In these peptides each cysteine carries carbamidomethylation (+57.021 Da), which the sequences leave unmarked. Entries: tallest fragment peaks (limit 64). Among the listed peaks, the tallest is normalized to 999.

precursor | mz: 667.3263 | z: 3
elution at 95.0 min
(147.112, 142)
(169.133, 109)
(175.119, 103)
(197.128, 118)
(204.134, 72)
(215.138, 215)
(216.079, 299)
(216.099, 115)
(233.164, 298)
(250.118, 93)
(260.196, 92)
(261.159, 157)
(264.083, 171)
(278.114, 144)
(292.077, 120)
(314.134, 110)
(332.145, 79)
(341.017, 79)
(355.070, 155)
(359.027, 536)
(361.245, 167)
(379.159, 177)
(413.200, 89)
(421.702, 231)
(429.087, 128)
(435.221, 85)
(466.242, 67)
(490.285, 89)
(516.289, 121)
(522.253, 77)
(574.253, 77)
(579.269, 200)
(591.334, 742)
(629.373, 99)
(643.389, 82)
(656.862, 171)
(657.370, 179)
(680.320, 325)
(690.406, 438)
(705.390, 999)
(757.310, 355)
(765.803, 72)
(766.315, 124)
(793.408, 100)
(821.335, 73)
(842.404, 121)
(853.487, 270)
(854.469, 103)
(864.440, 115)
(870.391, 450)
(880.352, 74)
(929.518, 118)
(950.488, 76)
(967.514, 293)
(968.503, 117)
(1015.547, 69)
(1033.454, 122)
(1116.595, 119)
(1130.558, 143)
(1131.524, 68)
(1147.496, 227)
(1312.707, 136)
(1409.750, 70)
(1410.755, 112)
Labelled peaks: 147.112 y1 +K; 260.196 y2 +I; 361.245 y3 +T; 490.285 y4 +E; 591.334 y5 +T; 690.406 y6 +V; 967.514 y8 +NY; 1130.558 y9 +Y; 292.077 b2 +CM; 757.310 b7; 379.159 b7^2; 870.391 b8 +I; 1033.454 b9 +Y; 1147.496 b10 +N; 574.253 b10^2; 950.488 y8-NH3; 264.083 a2; 842.404 a8; 314.134 internal-TET-H2O; 332.145 internal-TET
Proposed peptides:
1. CMLTHGGIYNYVTETIK (prob. 0.99)
Mods: only the fixed ones
Precursor error: +1.4 ppm
Intensity explained: 37%
Bond coverage: 11 of 16
Protein's organism: Bacillus atrophaeus
Stretches of unproven order: C1-M2, L3-G7

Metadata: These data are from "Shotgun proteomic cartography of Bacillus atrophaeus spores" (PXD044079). Species of origin: Bacillus atrophaeus ATCC 9372. The sample: strain: ATCC 9372; material: spores; extract: SDS-PAGE single band, trypsin digest. Proteolytic enzyme: trypsin. Tandem mass spectra were obtained on Q Exactive HF.